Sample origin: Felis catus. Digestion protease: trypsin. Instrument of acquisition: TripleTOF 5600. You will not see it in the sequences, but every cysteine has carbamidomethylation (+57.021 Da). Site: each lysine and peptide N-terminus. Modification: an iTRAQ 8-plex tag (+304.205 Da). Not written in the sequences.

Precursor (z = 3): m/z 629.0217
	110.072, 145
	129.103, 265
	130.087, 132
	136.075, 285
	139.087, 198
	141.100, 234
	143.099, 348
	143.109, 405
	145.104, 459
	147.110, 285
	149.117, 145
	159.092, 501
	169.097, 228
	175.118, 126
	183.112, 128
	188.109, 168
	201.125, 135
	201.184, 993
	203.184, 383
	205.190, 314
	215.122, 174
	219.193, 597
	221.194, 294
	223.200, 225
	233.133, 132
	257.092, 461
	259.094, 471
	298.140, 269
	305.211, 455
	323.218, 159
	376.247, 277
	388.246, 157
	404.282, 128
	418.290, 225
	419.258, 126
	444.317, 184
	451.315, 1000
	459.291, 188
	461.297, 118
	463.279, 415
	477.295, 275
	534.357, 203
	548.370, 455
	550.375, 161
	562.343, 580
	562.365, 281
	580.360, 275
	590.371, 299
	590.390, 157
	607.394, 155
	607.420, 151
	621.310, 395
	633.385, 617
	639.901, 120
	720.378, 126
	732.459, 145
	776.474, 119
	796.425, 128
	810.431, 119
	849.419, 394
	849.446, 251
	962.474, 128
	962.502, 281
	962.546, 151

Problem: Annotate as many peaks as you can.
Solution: y1 451.315, y2-H2O 562.343, imm W 159.092, cleaved tag 305.211, b3 590.371, b1 376.247, y2 580.360, b2 477.295, b2-H2O 459.291, b5 776.474

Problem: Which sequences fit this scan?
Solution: ATIVSVEDWEK - 0.99

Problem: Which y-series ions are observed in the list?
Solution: y1 and y2.

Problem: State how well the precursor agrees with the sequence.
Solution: The calculated value is m/z 629.0224, and the resulting error is -1.1 ppm.

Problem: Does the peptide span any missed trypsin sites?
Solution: No, none.